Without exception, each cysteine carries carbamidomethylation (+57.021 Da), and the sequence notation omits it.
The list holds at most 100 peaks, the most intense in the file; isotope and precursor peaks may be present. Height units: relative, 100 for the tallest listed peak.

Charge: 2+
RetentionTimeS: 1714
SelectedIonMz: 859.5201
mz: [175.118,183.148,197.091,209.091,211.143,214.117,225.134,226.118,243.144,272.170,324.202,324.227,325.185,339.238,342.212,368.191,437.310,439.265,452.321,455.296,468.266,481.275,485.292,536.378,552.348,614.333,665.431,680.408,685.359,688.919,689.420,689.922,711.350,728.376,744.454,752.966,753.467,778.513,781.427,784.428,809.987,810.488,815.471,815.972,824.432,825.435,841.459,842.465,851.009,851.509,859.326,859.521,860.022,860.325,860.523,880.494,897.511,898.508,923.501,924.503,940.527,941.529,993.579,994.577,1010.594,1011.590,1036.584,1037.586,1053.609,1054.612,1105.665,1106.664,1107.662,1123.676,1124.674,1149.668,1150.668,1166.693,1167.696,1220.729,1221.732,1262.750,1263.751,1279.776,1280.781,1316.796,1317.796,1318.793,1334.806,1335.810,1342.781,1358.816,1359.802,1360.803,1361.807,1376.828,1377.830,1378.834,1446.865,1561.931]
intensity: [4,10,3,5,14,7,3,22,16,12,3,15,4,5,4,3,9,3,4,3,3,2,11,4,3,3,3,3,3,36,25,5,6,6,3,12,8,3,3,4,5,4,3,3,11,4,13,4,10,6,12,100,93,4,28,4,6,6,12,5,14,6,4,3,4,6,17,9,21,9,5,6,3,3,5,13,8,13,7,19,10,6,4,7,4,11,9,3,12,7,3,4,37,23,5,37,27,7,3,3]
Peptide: VNKPIILVLNEGRPR (prob. 99%)
Modifications: none | Elemental formula: C77H136N24O20 | Matched intensity: 80% | Bonds covered: 13 of 14 | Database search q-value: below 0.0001 | Protein match: beta-glucosidase (Fjoh_1564, A5FJM2) | Location: 540-554 | Taxon: Flavobacterium johnsoniae | Observed mass: 1717.026 Da
Explained peaks:
- y1+, 175.118
- y2+, 272.170
- y4+, 485.292
- y5+, 614.333
- y6+, 728.376
- y7+, 841.459
- y8+, 940.527
- y9+, 1053.609
- y10+, 1166.693
- y11+, 1279.776
- y12+, 1376.828
- y12++, 688.919
- y13++, 752.966
- y14++, 809.987
- b2+, 214.117
- b3+, 342.212
- b4+, 439.265
- b5+, 552.348
- b6+, 665.431
- b7+, 778.513
- b13+, 1446.865
- y4-NH3+, 468.266
- y6-NH3+, 711.350
- y7-NH3+, 824.432
- y8-NH3+, 923.501
- y9-NH3+, 1036.584
- y10-NH3+, 1149.668
- y11-NH3+, 1262.750
- y12-H2O+, 1358.816
- y12-NH3+, 1359.802
- y12-NH3++, 680.408
- y13-NH3++, 744.454
- b2-NH3+, 197.091
- b3-H2O+, 324.202
- b3-NH3+, 325.185
- prec-NH3++, 851.009
- prec++, 859.521
- int PI-CO, 183.148
- int PI, 211.143
- int NK, 243.144
- int PII, 324.227
- int KPI, 339.238
- int PIIL, 437.310
- int KPII, 452.321
- int PIILV, 536.378
- y12++ isotope, 689.420
- y12++ 2nd isotope, 689.922
- y13++ isotope, 753.467
- y14++ isotope, 810.488
- y7-NH3+ isotope, 825.435
- y7+ isotope, 842.465
- prec-NH3++ isotope, 851.509
- prec++ isotope, 860.022
- prec++ 2nd isotope, 860.523
- y8-NH3+ isotope, 924.503
- y8+ isotope, 941.529
- y9-NH3+ isotope, 1037.586
- y9+ isotope, 1054.612
- y10-NH3+ isotope, 1150.668
- y10+ isotope, 1167.696
- y11-NH3+ isotope, 1263.751
- y11+ isotope, 1280.781
- y12-NH3+ isotope, 1360.803
- y12-NH3+ 2nd isotope, 1361.807
- y12+ isotope, 1377.830
- y12+ 2nd isotope, 1378.834

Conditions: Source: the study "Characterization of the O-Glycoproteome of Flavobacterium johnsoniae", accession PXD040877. The material is from Flavobacterium johnsoniae UW101. The sample: strain: UW101; material: soluble fraction; extract: SDS-PAGE gel bands, trypsin digest. Proteins were cut into peptides with trypsin. Acquisition instrument: Orbitrap Fusion Lumos.